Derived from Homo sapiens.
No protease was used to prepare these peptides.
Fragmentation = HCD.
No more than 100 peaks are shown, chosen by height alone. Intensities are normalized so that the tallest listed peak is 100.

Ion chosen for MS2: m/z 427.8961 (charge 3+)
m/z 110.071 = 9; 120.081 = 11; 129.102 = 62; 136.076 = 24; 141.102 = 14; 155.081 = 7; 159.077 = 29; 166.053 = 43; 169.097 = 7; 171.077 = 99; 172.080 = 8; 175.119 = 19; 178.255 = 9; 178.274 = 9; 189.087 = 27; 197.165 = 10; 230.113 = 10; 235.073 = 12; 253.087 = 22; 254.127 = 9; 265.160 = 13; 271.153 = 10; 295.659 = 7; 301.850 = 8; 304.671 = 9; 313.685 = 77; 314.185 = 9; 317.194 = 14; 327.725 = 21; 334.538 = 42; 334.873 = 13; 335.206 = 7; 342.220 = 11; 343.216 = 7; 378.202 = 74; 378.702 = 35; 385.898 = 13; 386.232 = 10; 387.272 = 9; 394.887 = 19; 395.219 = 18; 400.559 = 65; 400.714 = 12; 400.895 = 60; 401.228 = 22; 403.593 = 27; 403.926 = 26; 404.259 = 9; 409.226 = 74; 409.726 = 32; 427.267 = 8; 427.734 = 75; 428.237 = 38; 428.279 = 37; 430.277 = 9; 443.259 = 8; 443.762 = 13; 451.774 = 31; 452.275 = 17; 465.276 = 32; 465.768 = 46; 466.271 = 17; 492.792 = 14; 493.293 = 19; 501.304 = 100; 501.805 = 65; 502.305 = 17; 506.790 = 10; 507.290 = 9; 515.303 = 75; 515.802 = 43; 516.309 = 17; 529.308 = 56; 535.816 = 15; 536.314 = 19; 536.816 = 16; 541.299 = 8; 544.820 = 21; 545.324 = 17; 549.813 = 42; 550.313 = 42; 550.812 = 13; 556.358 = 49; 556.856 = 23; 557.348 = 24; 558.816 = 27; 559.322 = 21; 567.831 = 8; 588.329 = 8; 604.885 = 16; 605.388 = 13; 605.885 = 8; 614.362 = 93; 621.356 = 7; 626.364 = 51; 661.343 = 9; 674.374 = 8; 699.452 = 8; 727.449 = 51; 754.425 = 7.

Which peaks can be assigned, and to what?
mz,ion
166.053,y1
253.087,y2
271.153,b2
661.343,b5
409.226,b6^2+
465.768,b7^2+
515.303,b8^2+
558.816,b9^2+
189.087,y2-CH4SO
235.073,y2-H2O
254.127,b2-NH3
400.714,b6-NH3^2+
506.790,b8-NH3^2+
549.813,b9-H2O^2+
120.081,immonium F
409.726,b6^2+ isotope
466.271,b7^2+ isotope
507.290,b8-NH3^2+ isotope
515.802,b8^2+ isotope
516.309,b8^2+ 2nd isotope
550.313,b9-H2O^2+ isotope
550.812,b9-H2O^2+ 2nd isotope
559.322,b9^2+ isotope

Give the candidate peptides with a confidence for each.
NRFKDRIVSM[Oxidation], 99%